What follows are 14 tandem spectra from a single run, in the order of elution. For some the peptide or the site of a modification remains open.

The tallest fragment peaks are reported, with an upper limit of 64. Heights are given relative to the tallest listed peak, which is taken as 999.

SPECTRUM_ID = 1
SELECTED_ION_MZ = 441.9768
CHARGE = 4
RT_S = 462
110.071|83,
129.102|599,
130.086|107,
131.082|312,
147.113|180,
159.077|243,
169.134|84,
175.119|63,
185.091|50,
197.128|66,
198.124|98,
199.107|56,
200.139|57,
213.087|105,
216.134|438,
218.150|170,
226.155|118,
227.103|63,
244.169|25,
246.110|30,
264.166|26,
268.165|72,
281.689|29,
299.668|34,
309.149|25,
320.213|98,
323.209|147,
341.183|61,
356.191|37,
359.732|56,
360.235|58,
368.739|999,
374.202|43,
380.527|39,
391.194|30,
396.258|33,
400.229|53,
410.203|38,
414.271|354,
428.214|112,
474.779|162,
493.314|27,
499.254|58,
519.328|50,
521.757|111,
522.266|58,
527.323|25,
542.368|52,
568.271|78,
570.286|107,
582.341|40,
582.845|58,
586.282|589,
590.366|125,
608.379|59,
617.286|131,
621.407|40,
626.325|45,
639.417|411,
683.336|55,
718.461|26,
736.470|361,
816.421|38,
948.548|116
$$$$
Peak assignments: y1 +R at 175.12, y3 +SE at 391.19, y5 +PE at 617.29, y5(2+) at 309.15, y7 +AK at 816.42, y9(2+) +PE at 521.76, y10(2+) +P at 570.29, y10(3+) at 380.53, y12(2+) +PE at 683.34, b3 +RKD at 400.23, b5 +PE at 626.33
Best hit: RKDPEPPEAKPESER
Confidence in the match: 90%
Other contenders: -
Mods: none | Molecular formula: C74H121N23O27 | Protein's organism: Bos taurus

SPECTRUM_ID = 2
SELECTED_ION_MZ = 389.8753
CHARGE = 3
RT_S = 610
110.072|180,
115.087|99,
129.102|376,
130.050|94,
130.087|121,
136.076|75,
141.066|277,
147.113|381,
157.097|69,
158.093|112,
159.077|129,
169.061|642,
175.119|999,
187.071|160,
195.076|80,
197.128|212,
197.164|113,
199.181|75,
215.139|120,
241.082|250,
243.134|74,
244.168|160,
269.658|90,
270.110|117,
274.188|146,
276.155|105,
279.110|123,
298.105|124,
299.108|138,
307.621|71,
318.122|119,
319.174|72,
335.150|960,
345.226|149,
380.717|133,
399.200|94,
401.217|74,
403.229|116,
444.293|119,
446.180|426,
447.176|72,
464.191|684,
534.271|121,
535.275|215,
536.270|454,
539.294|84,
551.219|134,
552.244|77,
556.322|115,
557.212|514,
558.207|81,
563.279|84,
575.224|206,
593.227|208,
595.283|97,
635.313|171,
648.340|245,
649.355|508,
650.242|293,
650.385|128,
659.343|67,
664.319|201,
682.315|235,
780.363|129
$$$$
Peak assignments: y1 +K at 147.11, b4 at 552.24, b6 +LD at 780.36, y1-H2O at 129.10, y1-NH3 at 130.09, b2-H2O at 276.16, immonium H at 110.07
Best hit: HREELDQLK
Confidence in the match: 90%
Other contenders: -
Mods: none | Molecular formula: C49H82N16O17 | Protein's organism: Bos taurus

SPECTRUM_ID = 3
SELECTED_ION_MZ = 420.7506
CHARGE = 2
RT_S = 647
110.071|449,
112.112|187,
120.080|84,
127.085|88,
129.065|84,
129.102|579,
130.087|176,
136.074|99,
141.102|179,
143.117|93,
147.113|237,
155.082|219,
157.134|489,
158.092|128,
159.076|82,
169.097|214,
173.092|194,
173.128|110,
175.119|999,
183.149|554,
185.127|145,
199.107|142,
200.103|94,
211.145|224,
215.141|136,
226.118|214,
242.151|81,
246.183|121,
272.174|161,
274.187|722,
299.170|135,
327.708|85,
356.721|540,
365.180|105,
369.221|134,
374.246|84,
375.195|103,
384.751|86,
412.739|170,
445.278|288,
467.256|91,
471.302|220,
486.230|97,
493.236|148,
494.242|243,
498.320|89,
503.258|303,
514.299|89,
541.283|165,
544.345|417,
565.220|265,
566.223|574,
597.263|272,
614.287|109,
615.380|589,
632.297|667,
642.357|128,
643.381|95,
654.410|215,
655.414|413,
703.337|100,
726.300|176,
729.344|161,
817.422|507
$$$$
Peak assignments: y1 +K at 147.11, y2 +V at 246.18, y3 +Q at 374.25, y4 +A at 445.28, y5 +V at 544.35, y6 +A at 615.38, y7(2+) +P at 356.72, b2 +AG at 129.07, b3 +P at 226.12, b6 +AVA at 467.26, y1-H2O at 129.10, y1-NH3 at 130.09
Best hit: AGPAVAQVK
Confidence in the match: 99%
Other contenders: -
Mods: none | Molecular formula: C37H65N11O11 | Protein's organism: Bos taurus

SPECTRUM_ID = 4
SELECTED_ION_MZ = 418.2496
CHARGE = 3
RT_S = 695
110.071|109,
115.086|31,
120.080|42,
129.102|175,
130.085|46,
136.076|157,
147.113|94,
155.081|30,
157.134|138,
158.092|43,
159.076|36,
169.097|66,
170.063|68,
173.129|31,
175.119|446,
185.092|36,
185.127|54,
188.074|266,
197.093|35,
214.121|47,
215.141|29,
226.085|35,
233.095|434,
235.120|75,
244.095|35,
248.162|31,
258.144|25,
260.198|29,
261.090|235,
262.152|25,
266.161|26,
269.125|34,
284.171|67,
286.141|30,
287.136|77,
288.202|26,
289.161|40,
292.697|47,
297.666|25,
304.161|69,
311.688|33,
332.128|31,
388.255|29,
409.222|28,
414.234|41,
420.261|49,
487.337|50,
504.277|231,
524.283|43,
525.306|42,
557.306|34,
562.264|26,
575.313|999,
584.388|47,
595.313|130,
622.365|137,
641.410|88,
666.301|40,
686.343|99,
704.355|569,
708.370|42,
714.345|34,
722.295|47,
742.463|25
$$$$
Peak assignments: y1 +R at 175.12, y4 +ALK at 487.34, y5 +P at 584.39, y5(2+) at 292.70, y6 +G at 641.41, y7 +T at 742.46, y8(2+) +P at 420.26, b4 at 414.23, y1-NH3 at 158.09, b6-NH3 at 595.31, b6-H2O(2+) at 297.67
Best hit: KLGDPTGPALKR
Confidence in the match: 99%
Other contenders: -
Mods: none | Molecular formula: C55H97N17O16 | Protein's organism: Bos taurus

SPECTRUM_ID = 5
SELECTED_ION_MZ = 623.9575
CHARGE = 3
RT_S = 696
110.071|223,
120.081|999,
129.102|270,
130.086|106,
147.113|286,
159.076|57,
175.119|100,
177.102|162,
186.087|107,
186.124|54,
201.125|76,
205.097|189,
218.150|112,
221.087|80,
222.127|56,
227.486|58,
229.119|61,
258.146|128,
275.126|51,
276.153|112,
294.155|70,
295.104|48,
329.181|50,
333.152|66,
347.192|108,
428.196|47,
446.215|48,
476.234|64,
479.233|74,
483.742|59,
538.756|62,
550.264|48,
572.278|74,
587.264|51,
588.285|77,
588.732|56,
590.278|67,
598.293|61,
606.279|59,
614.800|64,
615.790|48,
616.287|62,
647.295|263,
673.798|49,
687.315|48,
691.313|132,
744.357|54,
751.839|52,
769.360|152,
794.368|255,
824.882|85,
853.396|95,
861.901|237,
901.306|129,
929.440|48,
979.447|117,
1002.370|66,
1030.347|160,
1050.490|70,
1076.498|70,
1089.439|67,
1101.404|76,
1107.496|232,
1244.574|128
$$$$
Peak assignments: y1 +K at 147.11, y2 +E at 276.15, y3 +A at 347.19, y4 +E at 476.23, y5 +N at 590.28, y6 +G at 647.30, y7 +F at 794.37, y9 +GQ at 979.45, y10 +A at 1050.49, y11 +G at 1107.50, y12 +H at 1244.57, y13(2+) +H at 691.31, y15(2+) +GV at 769.36, y17(2+) +GQ at 861.90, b2 +FG at 205.10, b3 +Q at 333.15, b9(2+) at 446.22, b11 +GQ at 1076.50, b11(2+) at 538.76, y1-H2O at 129.10, y1-NH3 at 130.09, y2-H2O at 258.15, y3-H2O at 329.18, y16-NH3(2+) at 824.88, y17-NH3(2+) at 853.40, a2 at 177.10, internal GQ at 186.09, internal HH at 275.13, internal GVH at 294.16, immonium H at 110.07, immonium F at 120.08
Best hit: FGQGVHHGAGQFGNEAEK
Confidence in the match: 99%
Other contenders: -
Mods: none | Molecular formula: C81H116N26O26 | Protein's organism: Bos taurus

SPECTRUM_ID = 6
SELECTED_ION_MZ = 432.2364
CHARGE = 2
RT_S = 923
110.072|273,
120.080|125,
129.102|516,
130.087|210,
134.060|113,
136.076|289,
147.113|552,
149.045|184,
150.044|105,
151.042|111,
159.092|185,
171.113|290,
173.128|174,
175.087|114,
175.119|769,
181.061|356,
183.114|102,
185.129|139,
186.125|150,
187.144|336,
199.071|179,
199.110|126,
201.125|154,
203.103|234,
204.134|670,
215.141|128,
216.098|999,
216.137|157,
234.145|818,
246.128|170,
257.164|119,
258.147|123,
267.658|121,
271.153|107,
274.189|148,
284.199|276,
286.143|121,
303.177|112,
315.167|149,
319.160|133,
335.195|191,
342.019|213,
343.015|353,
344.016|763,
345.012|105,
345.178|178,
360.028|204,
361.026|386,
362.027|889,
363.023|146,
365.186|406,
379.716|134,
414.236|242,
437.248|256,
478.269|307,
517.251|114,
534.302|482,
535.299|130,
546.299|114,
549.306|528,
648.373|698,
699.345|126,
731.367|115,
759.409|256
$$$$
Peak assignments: y1 +K at 147.11, y2 +S at 234.15, y3 +M at 365.19, y4 +L at 478.27, y5 +A at 549.31, y6 +V at 648.37, b2 +SQ at 216.10, b3 +V at 315.17, y1-H2O at 129.10, y1-NH3 at 130.09, y2-H2O at 216.14, y7-NH3 at 759.41, y7-H2O(2+) at 379.72, b2-NH3 at 199.07, b7-H2O at 699.35, internal VAL at 284.20
Best hit: SQVALMSK
Confidence in the match: 99%
Other contenders: -
Mods: none | Molecular formula: C36H66N10O12S | Protein's organism: Bos taurus

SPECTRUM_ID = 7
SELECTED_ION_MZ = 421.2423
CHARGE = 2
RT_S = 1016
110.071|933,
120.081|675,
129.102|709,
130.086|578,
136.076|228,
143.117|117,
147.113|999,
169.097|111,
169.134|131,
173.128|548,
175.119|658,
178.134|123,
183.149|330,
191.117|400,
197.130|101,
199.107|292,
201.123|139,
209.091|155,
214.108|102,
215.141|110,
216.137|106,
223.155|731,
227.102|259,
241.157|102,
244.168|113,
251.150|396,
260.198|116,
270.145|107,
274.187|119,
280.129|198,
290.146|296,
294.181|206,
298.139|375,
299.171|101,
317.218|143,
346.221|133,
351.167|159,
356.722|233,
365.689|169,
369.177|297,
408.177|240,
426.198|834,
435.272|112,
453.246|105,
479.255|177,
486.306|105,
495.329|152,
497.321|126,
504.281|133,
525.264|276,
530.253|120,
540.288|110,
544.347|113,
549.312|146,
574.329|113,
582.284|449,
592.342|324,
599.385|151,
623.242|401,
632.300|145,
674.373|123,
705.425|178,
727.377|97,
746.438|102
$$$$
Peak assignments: y1 +K at 147.11, y2 +L at 260.20, y3 +G at 317.22, b4 at 525.26, b5 +G at 582.28, y1-H2O at 129.10, y1-NH3 at 130.09, y4-NH3(2+) at 201.12, immonium F at 120.08, immonium Y at 136.08
Best hit: YLFTGLK
Confidence in the match: 45%
Other contenders: AVQPEGLK (prob. 15%)

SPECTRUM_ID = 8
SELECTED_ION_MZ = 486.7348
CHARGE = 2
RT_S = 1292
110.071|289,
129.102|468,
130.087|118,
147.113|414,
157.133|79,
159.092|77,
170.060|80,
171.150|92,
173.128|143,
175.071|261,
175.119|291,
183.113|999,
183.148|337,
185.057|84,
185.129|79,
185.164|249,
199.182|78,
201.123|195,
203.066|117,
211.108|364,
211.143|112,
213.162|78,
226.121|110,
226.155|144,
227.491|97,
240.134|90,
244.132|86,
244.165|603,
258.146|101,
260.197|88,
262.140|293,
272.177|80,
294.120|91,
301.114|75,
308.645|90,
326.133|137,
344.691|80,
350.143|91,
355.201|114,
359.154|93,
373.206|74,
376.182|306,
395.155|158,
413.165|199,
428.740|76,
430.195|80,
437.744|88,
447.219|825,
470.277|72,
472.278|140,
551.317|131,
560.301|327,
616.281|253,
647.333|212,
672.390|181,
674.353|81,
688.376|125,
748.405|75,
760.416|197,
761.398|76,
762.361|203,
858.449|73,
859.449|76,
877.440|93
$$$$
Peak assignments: y1 +K at 147.11, y2 +D at 262.14, y3 +N at 376.18, y4 +A at 447.22, y5 +L at 560.30, y6 +S at 647.33, y7 +D at 762.36, b2 +(-17.03)-QV at 211.11, b3 +D at 326.13, b4 +S at 413.17, y1-H2O at 129.10, y1-NH3 at 130.09, y2-H2O at 244.13, y3-NH3 at 359.15, y4-NH3 at 430.20, b4-H2O at 395.16, a2 at 183.11, internal LA-CO at 157.13, internal SL-CO at 173.13, internal DS-CO at 175.07, internal DS-H2O at 185.06, internal LA at 185.13, internal SL at 201.12, internal DS at 203.07, internal AND at 301.11
Best hit: (-17.03)-QVDSLANDK
Confidence in the match: 99%
Other contenders: -
Mods: cyclisation to pyroglutamate on the N-terminus | Molecular formula: C40H65N11O17 | Protein's organism: Bos taurus
Likely also present: KPLPDHVSIVEPK/3 at m/z 486.95, with b2 at 226.16, y2 at 244.17, y3 at 373.21, y4 at 472.28, b5 at 551.32, y6 at 672.39, b6 at 688.38

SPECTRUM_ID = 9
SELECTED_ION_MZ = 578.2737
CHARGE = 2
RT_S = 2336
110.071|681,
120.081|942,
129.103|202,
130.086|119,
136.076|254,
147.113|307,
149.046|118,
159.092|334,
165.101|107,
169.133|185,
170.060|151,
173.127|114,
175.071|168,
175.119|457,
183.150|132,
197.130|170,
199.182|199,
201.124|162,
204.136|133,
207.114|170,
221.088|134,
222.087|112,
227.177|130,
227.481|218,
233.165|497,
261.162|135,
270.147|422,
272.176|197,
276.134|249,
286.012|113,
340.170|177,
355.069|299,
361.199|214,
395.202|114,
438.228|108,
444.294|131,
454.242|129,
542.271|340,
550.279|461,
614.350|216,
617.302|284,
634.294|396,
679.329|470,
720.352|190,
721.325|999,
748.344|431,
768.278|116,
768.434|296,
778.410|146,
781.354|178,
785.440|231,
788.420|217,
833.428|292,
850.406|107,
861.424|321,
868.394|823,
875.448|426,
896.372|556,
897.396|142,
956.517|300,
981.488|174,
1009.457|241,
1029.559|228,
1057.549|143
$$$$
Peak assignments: y1 +R at 175.12, y2 +W at 361.20, y5 +GSE at 634.29, y6 +S at 721.33, y7 +F at 868.39, y8 +L at 981.49, b2 +SS at 175.07, b3-H2O at 270.15, immonium F at 120.08, immonium W at 159.09
Best hit: SSLFSGSEWR
Confidence in the match: 99%
Other contenders: -
Mods: none | Molecular formula: C51H74N14O17

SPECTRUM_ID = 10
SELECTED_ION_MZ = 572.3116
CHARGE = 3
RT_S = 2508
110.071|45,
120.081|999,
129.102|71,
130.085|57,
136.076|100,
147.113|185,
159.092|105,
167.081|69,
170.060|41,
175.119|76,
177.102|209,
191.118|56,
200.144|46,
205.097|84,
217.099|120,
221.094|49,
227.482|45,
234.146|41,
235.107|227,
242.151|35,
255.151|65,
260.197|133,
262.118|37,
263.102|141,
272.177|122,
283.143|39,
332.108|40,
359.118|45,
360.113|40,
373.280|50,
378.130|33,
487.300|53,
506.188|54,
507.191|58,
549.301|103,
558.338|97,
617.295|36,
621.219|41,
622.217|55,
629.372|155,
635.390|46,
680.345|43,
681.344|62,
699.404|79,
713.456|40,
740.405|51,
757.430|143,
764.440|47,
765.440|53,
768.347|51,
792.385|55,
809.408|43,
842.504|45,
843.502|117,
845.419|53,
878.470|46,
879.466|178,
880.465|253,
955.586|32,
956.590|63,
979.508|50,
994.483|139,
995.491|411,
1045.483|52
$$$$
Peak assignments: y1 +R at 175.12, y4 +QAL at 487.30, y5 +A at 558.34, y6 +A at 629.37, y7 +Q at 757.43, b7 at 845.42, y7-NH3 at 740.41
Best hit: VEKDLEMLQAAQALR
Confidence in the match: 90%
Other contenders: -
Mods: none | Molecular formula: C73H127N21O24S | Protein's organism: Bos taurus

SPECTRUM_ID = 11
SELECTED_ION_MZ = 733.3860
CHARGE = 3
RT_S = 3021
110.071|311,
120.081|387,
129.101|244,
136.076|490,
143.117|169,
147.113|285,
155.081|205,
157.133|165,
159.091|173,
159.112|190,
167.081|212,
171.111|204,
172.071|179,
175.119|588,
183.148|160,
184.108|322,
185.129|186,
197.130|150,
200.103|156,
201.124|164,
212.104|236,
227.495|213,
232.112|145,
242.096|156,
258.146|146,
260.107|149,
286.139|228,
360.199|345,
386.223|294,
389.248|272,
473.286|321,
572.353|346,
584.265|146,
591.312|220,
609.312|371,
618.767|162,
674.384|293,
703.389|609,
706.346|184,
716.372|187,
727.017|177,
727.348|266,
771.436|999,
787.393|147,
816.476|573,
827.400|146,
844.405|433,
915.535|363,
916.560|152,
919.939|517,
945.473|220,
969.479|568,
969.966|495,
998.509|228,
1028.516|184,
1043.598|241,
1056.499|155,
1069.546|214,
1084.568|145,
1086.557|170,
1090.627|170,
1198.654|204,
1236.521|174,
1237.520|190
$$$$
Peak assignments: y1 +R at 175.12, y4 +GAG at 360.20, y5 +L at 473.29, y6 +V at 572.35, y7 +M at 703.39, y8 +L at 816.48, y9 +V at 915.54, y10 +Q at 1043.60, b2 +VP at 197.13, b5 +EEE at 584.27
Best hit: VPEEEKDTNIQVLMVLGAGR
Confidence in the match: 99%
Other contenders: -
Mods: none | Molecular formula: C94H160N26O32S | Protein's organism: Bos taurus

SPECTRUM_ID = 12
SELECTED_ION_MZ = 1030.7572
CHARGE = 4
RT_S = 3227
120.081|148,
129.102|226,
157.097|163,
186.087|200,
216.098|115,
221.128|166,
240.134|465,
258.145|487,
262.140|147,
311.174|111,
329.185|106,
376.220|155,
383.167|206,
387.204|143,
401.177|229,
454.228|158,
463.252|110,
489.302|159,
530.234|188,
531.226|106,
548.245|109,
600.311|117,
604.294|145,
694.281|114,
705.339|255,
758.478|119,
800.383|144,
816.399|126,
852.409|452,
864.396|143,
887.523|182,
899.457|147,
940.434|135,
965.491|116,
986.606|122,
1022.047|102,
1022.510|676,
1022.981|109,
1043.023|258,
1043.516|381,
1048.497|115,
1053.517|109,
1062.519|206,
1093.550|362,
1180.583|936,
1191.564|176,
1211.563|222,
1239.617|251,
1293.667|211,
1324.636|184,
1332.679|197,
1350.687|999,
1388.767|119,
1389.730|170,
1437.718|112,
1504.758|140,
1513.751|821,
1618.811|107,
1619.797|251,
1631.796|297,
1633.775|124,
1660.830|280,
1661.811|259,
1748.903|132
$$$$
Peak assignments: y5 at 463.25, y6 +H at 600.31, y8 +EA at 800.38, y9 +V at 899.46, y10 +Y at 1062.52, y11 +E at 1191.56, y15(2+) at 816.40, y20(2+) at 1043.02, b2 +GV at 157.10, b3 +T at 258.15, b16 at 1631.80, b25(2+) at 1293.67, b31(2+) at 1660.83, b3-H2O at 240.13, b4-H2O at 387.20, b21-H2O(2+) at 1093.55, a2 at 129.10, internal GTG at 216.10, internal PAGLD at 454.23, immonium F at 120.08, y20(2+) 13C at 1043.52
Best hit: GVTFPSGEAQEQLISSLYKPAGLDPETLEYVEAHGTGTK
Confidence in the match: 90%
Other contenders: -
Mods: none | Molecular formula: C183H283N45O63 | Protein's organism: Bos taurus
Likely also present: LGGTIDDC(+57.02)ELVEGLVLTQK/2 at m/z 1030.53, with b4 at 329.19, y3 at 376.22, y4 at 489.30, y7 at 758.48, y8 at 887.52

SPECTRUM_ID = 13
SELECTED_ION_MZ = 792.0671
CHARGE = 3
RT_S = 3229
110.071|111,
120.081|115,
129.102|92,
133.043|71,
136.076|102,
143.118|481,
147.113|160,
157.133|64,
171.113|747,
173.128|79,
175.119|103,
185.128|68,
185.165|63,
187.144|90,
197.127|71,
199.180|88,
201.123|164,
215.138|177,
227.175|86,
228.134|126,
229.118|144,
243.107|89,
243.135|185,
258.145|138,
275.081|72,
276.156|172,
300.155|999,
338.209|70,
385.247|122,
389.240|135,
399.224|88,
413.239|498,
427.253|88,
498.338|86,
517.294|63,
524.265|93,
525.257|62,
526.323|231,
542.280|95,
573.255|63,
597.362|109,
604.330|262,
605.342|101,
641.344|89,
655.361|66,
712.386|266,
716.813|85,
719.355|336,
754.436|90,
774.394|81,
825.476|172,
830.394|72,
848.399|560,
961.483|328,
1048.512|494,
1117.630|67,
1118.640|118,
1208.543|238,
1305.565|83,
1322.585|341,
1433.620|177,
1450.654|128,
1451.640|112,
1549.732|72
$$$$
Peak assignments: y1 +K at 147.11, y2 +E at 276.16, y3 +I at 389.24, y4 +Q at 517.29, y5 +S at 604.33, y6 +D at 719.36, y7 +E at 848.40, y8 +L at 961.48, y9 +S at 1048.51, y10 +C(+57.02) at 1208.54, y11 +N at 1322.59, y12 +Q at 1450.65, y13 +V at 1549.73, b2 +AV at 171.11, b3 +E at 300.16, b4 +L at 413.24, b5 +L at 526.32, b6 +A at 597.36, b7 +D at 712.39, b8 +I at 825.48, y1-H2O at 129.10, y2-H2O at 258.15, y7-H2O at 830.39, y11-NH3 at 1305.57, y12-NH3 at 1433.62, y12-H2O(2+) at 716.81, a2 at 143.12, a4 at 385.25, internal LA-CO at 157.13, internal SL-CO at 173.13, internal LA at 185.13, internal LL-CO at 199.18, internal SL at 201.12, internal EL-CO at 215.14, internal LL at 227.18, internal VQ at 228.13, internal VE at 229.12, internal QN at 243.11, internal EL at 243.14, internal NC(+57.02) at 275.08, internal ADIV at 399.22, internal ELLA at 427.25, immonium C(cam) at 133.04
Best hit: AVELLADIVQNC(+57.02)SLEDSQIEK
Confidence in the match: 99%
Other contenders: -
Mods: carbamidomethylation on C12 | Molecular formula: C100H168N26O38S | Protein's organism: Bos taurus

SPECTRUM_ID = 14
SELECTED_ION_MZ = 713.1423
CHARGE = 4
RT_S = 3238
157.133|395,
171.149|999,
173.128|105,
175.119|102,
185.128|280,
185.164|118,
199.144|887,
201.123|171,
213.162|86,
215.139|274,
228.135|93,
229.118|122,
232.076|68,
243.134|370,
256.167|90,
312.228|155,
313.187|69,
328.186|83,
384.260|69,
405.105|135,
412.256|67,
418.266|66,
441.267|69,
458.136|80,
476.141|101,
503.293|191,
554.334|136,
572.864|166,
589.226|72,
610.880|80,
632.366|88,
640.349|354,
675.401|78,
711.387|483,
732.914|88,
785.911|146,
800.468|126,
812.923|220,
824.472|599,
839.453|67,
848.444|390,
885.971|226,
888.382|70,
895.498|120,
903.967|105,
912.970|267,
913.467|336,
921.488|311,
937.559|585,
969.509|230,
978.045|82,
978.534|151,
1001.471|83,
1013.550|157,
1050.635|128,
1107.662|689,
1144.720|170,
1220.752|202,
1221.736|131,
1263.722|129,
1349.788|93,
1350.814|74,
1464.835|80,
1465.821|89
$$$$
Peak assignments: y4 at 418.27, y7 +PWV at 800.47, y11 at 1263.72, y11(2+) at 632.37, y13(2+) +FC(+57.02) at 785.91, y15(2+) +SI at 885.97, y16(2+) +A at 921.49, y18(2+) +AL at 1013.55, b2 +AL at 185.13, b3 +A at 256.17, b4 +G at 313.19, b5 +V at 412.26, b9 at 824.47, b10 +A at 895.50, y2-NH3 at 201.12, y16-NH3(2+) at 912.97, y17-NH3(2+) at 969.51, a2 at 157.13, a5 at 384.26, internal AGV at 228.14, y16-NH3(2+) 13C at 913.47
Best hit: ALAGVVNAQALASIFC(+57.02)PHTKPWVSLAK
Confidence in the match: 90%
Other contenders: -
Mods: carbamidomethylation on C16 | Molecular formula: C131H209N35O34S | Protein's organism: Bos taurus

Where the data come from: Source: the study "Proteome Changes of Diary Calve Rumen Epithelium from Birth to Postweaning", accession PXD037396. Sample source (organism): Bos taurus. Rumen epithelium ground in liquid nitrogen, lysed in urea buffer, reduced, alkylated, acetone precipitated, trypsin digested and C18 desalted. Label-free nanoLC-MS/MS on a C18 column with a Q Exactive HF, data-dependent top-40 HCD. Conditions of this sample: strain: Holstein; material: rumen epithelium. Protease for the digest: trypsin. Recorded with HCD fragmentation (instrument: Q Exactive HF).